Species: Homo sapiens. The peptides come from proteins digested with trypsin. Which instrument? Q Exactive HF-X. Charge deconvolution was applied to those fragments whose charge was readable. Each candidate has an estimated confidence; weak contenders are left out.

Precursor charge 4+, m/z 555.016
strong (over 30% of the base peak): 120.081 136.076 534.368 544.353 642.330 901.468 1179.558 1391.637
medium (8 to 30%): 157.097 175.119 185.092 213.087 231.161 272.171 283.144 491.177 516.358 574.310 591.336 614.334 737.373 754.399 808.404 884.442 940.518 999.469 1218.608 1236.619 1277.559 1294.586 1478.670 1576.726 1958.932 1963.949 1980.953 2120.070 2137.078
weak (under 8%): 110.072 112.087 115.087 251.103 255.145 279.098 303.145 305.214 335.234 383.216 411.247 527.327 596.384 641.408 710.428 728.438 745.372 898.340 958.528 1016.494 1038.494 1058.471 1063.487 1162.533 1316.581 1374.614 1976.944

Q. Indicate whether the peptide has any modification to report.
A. Yes (a TMTpro tag on the N-terminus and phosphorylation on T2).

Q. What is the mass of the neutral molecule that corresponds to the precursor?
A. Computed: 2216.035 Da. Method: (m/z − 1.00728) × 4.

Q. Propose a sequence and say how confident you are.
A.
- (tmtpro)-RT(ph)PSPDYDFYYRPR, probability 95%
- (tmtpro)-RTPS(ph)PDYDFYYRPR, probability 5%
Localization is not certain.

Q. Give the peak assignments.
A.
  112.087 Imm-R-NH3
  120.081 Imm-F
  136.076 Imm-Y
  157.097 internal PS-CO
  175.119 y1
  185.092 internal PS
  213.087 internal PD
  231.161 b1 2+
  251.103 internal DY-CO
  255.145 y2-NH3
  272.171 y2
  279.098 internal DY
  305.214 whole tag
  411.247 y3-NH3
  491.177 internal PDYD
  544.353 b2-H3PO4
  574.310 y4-NH3
  591.336 y4
  614.334 a2
  641.408 b3-H3PO4
  642.330 b2
  728.438 b4-H3PO4
  737.373 y5-NH3
  754.399 y5
  808.404 b4-H2O
  884.442 y6-NH3
  901.468 y6
  940.518 b6-H3PO4
  999.469 y7-NH3
  1016.494 y7
  1038.494 b6
  1162.533 y8-NH3
  1179.558 y8
  1218.608 b8-H3PO4
  1277.559 y9-NH3
  1294.586 y9
  1316.581 b8
  1374.614 y10-NH3
  1391.637 y10
  1478.670 y11